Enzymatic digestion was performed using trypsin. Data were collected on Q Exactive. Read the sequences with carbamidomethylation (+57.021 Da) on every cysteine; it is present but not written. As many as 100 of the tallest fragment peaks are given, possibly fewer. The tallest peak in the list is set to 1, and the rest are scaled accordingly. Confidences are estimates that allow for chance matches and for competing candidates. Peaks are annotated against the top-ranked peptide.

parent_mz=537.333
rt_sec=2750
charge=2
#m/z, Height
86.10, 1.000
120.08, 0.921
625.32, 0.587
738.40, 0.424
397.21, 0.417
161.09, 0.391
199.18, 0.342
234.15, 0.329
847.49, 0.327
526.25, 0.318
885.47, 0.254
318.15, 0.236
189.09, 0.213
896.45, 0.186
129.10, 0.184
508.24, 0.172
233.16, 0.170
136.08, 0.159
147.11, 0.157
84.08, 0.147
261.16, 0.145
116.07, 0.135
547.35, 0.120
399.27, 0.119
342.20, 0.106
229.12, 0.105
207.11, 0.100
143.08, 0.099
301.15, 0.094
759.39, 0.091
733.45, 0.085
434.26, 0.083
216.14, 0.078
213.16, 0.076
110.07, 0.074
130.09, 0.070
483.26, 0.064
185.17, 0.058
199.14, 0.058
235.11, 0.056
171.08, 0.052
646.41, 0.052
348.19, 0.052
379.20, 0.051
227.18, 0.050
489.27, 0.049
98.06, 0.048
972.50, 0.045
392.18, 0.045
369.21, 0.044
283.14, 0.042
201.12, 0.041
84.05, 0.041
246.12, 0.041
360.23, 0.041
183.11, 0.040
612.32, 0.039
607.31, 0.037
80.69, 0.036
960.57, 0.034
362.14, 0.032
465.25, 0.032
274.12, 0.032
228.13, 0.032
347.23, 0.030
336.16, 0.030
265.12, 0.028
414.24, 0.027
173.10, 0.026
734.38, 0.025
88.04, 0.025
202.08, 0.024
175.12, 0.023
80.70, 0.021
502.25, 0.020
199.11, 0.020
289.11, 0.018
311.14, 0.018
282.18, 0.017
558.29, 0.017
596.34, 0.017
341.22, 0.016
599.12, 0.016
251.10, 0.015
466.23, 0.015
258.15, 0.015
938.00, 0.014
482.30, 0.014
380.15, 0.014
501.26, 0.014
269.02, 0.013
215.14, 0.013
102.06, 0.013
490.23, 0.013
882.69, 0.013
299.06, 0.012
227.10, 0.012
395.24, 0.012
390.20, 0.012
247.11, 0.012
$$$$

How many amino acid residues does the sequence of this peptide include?
Its length is 10 residues.

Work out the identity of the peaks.
86.10 immonium L/I | 199.18 a2 | 234.15 y2 | 847.49 y8 | 129.10 y1-H2O | 147.11 y1 | 84.08 immonium K-NH3 | 547.35 y5 | 301.15 int(NSV) | 733.45 y7 | 434.26 y4 | 216.14 y2-H2O | 130.09 y1-NH3 | 646.41 y6 | 227.18 b2 | 283.14 int(NSV-H2O) | 960.57 y9 | 347.23 y3 | 414.24 int(INSV) | 341.22 b3

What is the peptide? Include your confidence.
IINSVLSISK
Conf.: 99%
Looks chimeric with: TSFLVEYSK [z=2] - 189.09 b2 | 336.16 b3 | 397.21 y3 | 526.25 y4 | 625.32 y5 | 738.40 y6 | 885.47 y7 | 972.50 y8